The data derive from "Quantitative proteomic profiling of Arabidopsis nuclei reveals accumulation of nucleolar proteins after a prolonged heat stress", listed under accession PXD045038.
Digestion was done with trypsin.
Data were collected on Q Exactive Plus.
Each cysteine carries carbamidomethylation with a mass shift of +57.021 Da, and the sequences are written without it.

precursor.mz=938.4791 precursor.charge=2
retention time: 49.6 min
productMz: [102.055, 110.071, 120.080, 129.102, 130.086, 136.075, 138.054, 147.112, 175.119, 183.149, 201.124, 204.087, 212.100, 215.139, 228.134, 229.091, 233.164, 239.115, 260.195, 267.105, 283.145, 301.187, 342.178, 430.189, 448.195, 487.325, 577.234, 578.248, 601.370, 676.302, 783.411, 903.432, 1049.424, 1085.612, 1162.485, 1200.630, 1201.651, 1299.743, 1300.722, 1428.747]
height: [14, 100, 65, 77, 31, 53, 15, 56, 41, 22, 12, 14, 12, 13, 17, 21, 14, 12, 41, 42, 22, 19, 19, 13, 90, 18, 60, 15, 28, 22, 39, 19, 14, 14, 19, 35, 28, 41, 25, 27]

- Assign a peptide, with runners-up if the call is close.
  YFHEVDEELINNLIK
How sure: 99%
Other contenders: none found

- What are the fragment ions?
  102.055: immonium E, 110.071: immonium H, 120.080: immonium F, 129.102: y1-H2O, 130.086: y1-NH3, 136.075: immonium Y, 147.112: y1, 228.134: internal-IN, 229.091: internal-NN, 260.195: y2, 267.105: internal-HE, 283.145: a2, 342.178: internal-INN, 430.189: b3-H2O, 448.195: b3, 487.325: y4, 577.234: b4, 601.370: y5, 676.302: b5, 783.411: y13++, 1049.424: b8, 1085.612: y9, 1162.485: b9, 1200.630: y10, 1428.747: y12